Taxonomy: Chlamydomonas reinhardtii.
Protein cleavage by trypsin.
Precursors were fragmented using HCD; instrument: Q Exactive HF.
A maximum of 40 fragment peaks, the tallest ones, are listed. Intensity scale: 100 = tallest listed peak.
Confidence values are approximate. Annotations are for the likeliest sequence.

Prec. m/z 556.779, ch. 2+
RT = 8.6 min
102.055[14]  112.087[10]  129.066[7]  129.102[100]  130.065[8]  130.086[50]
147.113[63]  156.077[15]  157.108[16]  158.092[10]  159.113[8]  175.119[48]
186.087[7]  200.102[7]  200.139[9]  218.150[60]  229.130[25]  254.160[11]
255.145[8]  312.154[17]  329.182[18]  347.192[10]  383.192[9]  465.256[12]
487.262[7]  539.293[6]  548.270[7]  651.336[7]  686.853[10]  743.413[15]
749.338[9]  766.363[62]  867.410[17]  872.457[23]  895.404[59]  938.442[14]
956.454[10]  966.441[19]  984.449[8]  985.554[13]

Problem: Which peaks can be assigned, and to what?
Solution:
102.055 imm. E
112.087 imm. R-17
129.102 y1-18
130.086 y1-17
147.113 y1
200.139 y2-18
218.150 y2
254.160 b2
329.182 y3-18
347.192 y3
465.256 b4
548.270 p-17(2+)
651.336 b5
749.338 b6-17
766.363 b6
867.410 a7
895.404 b7
938.442 y8-18
956.454 y8
966.441 b8

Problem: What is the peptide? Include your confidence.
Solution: RPPNWDEAK, 99%

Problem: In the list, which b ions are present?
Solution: b2, b4, b5, b6, b7 and b8.

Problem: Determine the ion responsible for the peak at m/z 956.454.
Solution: For m/z 956.454, the assignment is y8: the last 8 residues (PPNWDEAK), charge 1+.

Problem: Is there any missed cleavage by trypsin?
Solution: No missed cleavages.

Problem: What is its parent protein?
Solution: Dynein-1-beta heavy chain, flagellar inner arm I1 complex (DHC10, Q9MBF8), residues 3221 to 3229.